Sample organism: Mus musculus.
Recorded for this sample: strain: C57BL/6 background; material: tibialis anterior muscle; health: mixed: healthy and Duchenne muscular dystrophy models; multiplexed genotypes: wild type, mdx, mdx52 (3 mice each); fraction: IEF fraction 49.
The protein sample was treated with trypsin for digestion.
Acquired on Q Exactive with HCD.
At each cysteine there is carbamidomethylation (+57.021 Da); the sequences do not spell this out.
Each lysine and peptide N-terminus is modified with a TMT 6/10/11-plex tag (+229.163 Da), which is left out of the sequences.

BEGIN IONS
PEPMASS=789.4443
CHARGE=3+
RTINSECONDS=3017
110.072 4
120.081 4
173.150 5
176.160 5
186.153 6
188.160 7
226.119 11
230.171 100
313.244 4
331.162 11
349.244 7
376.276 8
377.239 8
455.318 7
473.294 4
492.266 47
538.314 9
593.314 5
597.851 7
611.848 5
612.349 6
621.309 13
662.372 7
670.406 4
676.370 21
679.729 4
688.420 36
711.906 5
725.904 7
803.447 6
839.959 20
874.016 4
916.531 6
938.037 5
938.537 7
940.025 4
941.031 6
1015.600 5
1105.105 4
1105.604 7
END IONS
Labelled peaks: none
Match: unknown